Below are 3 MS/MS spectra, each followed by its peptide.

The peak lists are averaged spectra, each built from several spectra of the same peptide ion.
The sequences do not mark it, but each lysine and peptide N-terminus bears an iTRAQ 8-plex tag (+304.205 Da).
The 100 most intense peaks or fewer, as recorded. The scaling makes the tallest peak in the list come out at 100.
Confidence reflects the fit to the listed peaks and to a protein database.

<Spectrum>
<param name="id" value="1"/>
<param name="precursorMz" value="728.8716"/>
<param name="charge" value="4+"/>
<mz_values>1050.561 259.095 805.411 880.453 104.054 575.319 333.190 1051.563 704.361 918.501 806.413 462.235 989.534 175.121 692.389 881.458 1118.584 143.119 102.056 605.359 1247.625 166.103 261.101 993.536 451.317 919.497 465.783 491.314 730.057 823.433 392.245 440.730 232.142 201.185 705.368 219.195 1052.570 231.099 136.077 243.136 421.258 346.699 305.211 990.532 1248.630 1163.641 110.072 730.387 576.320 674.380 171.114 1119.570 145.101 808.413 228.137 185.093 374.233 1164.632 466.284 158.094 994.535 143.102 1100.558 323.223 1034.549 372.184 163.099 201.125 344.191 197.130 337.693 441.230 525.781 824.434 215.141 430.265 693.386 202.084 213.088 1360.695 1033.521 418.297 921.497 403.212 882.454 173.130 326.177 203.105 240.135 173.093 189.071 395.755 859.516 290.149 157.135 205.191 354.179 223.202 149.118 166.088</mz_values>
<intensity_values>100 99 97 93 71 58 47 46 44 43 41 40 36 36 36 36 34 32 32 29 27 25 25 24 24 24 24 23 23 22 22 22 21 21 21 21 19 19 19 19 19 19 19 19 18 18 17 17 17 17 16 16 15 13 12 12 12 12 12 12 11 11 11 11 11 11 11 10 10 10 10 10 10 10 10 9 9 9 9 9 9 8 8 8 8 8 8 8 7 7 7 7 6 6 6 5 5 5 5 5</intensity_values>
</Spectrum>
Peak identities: 102.06 [Imm-E] | 104.05 [Imm-M] | 143.12 [int. GL-CO] | 158.09 [y1-NH3] | 171.11 [int. GL] | 173.13 [int. SL-CO] | 175.12 [y1] | 189.07 [int. MG] | 197.13 [int. LT-H2O] | 201.13 [int. SL] | 202.08 [int. NS] | 203.11 [int. TE-CO] | 213.09 [int. TE-H2O] | 215.14 [int. LT] | 228.14 [int. GLG] | 231.10 [int. TE] | 232.14 [y2] | 243.14 [int. LE] | 259.10 [int. EE] | 305.21 [cleaved tag] | 333.19 [y3] | 372.18 [int. LEE] | 392.25 [b1] | 403.21 [y7^2+] | 462.24 [y4] | 491.31 [b2] | 575.32 [y5] | 576.32 [y5 M+1] | 605.36 [b3] | 674.38 [b4-H2O] | 692.39 [b4] | 693.39 [b4 M+1] | 704.36 [y6] | 705.37 [y6 M+1] | 805.41 [y7] | 806.41 [y7 M+1] | 823.43 [b5] | 824.43 [b5 M+1] | 880.45 [b6] | 881.46 [b6 M+1] | 882.45 [b6 M+2] | 918.50 [y8] | 919.50 [y8 M+1] | 989.53 [y9] | 990.53 [y9 M+1] | 993.54 [b7] | 994.54 [b7 M+1] | 1033.52 [b8-NH3] | 1050.56 [b8] | 1051.56 [b8 M+1] | 1052.57 [b8 M+2] | 1100.56 [y10-H2O] | 1118.58 [y10] | 1119.57 [y10 M+1] | 1163.64 [b9] | 1164.63 [b9 M+1] | 1247.63 [y11] | 1248.63 [y11 M+1] | 1360.70 [y12]
Putative peptide: SVNSMGLGIMGGGSLEEALTELETGR (prob. 0.99)
Molecular formula: C114[13C]7H206N33[15N]O44S2
Share of listed intensity explained: 76%

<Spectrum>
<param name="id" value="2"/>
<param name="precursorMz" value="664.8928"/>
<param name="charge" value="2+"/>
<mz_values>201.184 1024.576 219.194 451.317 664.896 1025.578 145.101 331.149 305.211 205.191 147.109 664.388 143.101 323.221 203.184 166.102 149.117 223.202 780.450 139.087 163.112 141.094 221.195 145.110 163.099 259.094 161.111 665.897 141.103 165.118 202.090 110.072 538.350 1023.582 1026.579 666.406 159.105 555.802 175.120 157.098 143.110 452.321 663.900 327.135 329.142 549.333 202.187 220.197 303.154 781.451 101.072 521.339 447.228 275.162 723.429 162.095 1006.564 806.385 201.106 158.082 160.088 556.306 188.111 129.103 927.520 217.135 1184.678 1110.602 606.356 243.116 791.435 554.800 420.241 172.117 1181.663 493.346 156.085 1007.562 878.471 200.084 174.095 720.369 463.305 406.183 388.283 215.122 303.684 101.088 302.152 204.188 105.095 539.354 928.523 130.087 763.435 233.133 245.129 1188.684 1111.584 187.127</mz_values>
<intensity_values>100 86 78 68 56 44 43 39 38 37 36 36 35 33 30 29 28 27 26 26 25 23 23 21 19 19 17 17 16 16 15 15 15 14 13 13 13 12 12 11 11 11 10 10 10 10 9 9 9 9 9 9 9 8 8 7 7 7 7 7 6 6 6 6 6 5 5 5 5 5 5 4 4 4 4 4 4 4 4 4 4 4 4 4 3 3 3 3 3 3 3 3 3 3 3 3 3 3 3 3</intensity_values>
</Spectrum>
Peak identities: 101.07 [Imm-Q] | 305.21 [cleaved tag] | 451.32 [y1] | 452.32 [y1 M+1] | 521.34 [a2] | 538.35 [y2] | 539.35 [y2 M+1] | 549.33 [b2] | 606.36 [b3] | 664.90 [p^2+] | 723.43 [y4] | 763.44 [a5] | 780.45 [y5] | 781.45 [y5 M+1] | 791.44 [b5] | 878.47 [b6] | 927.52 [y6] | 928.52 [y6 M+1]
Putative peptide: PFGGQSK (prob. 0.90)
Molecular formula: C46[13C]14H97N15[15N]2O16
Share of listed intensity explained: 18%

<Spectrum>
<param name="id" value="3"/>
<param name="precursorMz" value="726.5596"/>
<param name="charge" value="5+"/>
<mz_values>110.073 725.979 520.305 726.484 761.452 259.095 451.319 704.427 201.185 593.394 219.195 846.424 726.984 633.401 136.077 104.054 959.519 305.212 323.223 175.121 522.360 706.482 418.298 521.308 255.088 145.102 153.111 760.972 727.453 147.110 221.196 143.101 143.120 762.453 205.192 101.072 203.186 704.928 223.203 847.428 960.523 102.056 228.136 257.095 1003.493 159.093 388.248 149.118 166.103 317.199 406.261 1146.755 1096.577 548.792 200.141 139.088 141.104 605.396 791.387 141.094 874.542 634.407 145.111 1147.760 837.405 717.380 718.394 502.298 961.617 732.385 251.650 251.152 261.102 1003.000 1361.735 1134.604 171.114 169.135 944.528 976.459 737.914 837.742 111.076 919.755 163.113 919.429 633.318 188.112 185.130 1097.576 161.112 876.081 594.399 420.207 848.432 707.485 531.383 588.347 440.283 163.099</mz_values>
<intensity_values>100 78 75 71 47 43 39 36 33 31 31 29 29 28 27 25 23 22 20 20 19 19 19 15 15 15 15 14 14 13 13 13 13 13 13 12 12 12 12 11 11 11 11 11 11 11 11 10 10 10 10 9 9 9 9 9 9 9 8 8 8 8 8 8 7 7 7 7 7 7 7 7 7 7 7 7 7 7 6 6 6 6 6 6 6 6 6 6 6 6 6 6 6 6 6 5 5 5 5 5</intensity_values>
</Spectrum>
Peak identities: 101.07 [Imm-Q] | 102.06 [Imm-E] | 104.05 [Imm-M] | 110.07 [Imm-H] | 111.08 [Imm-H M+1] | 136.08 [Imm-Y] | 175.12 [y1] | 305.21 [cleaved tag] | 406.26 [b1] | 420.21 [y3] | 502.30 [b2-H2O] | 520.31 [b2] | 521.31 [b2 M+1] | 548.79 [y9^2+] | 605.40 [a3] | 633.32 [y5] | 633.40 [b3] | 634.41 [b3 M+1] | 704.43 [b4] | 732.39 [y6] | 761.45 [b5] | 762.45 [b5 M+1] | 846.42 [y7] | 847.43 [y7 M+1] | 848.43 [y7 M+2] | 874.54 [b6] | 959.52 [y8] | 960.52 [y8 M+1] | 1003.00 [y18^2+] | 1003.49 [y18^2+ M+1] | 1096.58 [y9] | 1097.58 [y9 M+1]
Putative peptide: TNLAGLMDGYFHHEASIEGGQHLNVNVMNR (prob. 0.99)
Molecular formula: C149[13C]7H242N47[15N]O48S2
Share of listed intensity explained: 40%

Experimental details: The sample under study is from Escherichia coli. Precursors were fragmented using HCD.